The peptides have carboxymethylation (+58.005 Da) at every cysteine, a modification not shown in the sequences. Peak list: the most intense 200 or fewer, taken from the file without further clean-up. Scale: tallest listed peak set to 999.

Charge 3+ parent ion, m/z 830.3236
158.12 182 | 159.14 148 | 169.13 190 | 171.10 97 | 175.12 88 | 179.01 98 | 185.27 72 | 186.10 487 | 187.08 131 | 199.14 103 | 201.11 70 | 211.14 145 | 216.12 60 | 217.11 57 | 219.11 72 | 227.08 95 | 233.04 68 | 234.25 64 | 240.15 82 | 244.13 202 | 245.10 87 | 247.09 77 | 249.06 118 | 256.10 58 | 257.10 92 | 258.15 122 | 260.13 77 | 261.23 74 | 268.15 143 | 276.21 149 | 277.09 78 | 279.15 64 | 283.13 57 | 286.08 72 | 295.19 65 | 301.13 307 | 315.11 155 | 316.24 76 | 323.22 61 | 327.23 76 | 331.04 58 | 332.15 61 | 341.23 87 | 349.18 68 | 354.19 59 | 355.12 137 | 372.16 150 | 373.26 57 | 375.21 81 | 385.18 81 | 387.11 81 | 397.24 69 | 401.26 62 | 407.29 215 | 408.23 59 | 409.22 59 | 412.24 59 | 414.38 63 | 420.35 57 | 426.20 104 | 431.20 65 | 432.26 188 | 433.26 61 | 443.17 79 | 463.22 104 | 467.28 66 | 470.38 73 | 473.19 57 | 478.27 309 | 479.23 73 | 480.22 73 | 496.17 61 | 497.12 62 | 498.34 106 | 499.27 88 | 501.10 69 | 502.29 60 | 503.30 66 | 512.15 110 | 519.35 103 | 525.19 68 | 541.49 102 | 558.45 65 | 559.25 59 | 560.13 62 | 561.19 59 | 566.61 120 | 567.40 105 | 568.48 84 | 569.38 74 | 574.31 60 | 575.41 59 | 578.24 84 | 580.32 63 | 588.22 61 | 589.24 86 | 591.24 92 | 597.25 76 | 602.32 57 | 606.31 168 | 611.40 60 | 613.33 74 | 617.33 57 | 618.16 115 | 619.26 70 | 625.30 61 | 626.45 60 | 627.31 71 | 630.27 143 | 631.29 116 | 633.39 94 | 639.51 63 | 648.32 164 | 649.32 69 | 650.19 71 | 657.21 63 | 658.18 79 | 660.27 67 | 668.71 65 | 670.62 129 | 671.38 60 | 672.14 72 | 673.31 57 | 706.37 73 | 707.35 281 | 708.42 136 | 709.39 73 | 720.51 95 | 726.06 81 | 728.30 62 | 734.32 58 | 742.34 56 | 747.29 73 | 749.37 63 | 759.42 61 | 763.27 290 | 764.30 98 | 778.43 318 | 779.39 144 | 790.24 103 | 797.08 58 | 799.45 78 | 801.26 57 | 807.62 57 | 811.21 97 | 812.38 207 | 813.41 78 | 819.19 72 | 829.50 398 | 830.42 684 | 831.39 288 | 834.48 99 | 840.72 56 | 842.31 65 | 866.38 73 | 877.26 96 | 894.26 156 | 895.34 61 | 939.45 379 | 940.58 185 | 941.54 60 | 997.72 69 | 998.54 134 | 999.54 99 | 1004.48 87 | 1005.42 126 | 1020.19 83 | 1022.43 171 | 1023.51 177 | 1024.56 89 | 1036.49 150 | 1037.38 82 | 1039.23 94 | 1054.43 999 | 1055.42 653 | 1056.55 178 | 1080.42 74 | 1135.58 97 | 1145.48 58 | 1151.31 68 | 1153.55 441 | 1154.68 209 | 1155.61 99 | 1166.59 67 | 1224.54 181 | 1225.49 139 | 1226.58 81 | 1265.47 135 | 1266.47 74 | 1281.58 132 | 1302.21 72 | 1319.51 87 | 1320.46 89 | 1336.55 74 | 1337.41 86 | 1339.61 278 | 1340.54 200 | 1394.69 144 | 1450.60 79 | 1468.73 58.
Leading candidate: NADMSEDMQQDAVDCATQAMEK [99%]
Molecular formula: C95H153N27O43S4; Monoisotopic mass: 2487.9498 Da; Share of listed intensity explained: 39%; Observed mass: 2487.949 Da; Order taken from the database: N1-A2, S5-E6, E21-K22
Peak annotations:
1054.43: y(9)
1055.42: y(9) isotope
186.10: b(2)
1153.55: y(10)
939.45: y(8)
778.43: y(7)
478.27: y(4)
301.13: b(3)
763.27: b(7)
707.35: y(6)
1339.61: y(12)
407.29: y(3)
1154.68: y(10) isotope
1340.54: y(12) isotope
169.13: b(2)-NH3
432.26: b(4)
940.58: y(8) isotope
158.12: a(2)
1224.54: y(11)
1022.43: b(9)
606.31: y(5)
648.32: b(6)
894.26: b(8)
1036.49: y(9)-H2O
276.21: y(2)
779.39: y(7) isotope
630.27: b(6)-H2O
1225.49: y(11) isotope
708.42: y(6) isotope
1265.47: b(11)
670.62: y(12)++
258.15: y(2)-H2O
764.30: b(7) isotope
877.26: b(8)-NH3
633.39: b(11)++
1336.55: b(12)
1266.47: b(11) isotope
479.23: y(4) isotope
649.32: b(6) isotope
433.26: b(4) isotope
895.34: b(8) isotope
408.23: y(3) isotope
734.32: y(13)++
283.13: b(3)-H2O

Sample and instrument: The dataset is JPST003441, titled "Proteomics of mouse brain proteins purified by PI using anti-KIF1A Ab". The sample under study is from Mus musculus. Protease used: trypsin. Mass spectrometer: Orbitrap Fusion Lumos. Fragmentation method: HCD. The fragment scans are low resolution (about ±0.5 m/z).